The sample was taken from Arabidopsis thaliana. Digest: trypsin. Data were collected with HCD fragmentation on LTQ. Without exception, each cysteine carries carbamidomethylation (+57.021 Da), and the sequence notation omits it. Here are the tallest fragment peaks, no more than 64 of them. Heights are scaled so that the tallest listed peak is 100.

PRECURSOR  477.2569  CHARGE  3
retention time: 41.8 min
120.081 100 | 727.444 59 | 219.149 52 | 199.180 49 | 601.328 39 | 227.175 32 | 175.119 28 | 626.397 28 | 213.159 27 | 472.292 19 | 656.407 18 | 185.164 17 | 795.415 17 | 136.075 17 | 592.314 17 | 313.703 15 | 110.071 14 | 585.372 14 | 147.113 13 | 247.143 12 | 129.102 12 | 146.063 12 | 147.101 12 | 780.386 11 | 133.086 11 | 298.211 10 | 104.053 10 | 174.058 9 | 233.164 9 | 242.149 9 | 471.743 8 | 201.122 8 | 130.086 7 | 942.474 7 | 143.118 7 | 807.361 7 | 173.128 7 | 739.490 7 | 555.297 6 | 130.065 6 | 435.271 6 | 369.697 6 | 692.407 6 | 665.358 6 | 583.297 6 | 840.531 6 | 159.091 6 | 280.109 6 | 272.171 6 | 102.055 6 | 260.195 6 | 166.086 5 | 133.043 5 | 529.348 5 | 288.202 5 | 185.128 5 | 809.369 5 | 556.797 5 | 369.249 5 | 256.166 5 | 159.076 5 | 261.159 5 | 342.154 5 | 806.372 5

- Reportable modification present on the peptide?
  The answer is no.

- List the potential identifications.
  FVAGLFGHPLTDR (prob. 0.99)

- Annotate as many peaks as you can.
  120.081	Imm-F
219.149	a2
601.328	y5
175.119	y1
795.415	y7
592.314	y11^2
110.071	Imm-H
247.143	b2
242.149	int. AGL
471.743	y8^2
942.474	y8
369.697	y6^2
556.797	y10^2
342.154	int. FGH

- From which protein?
  (thale cress) hypothetical protein (AT9943_LOCUS12928, A0A7G2EV96), residues 945 to 957; the same sequence is also encoded elsewhere (other genes: 4).

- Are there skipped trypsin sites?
  Missed sites: 0.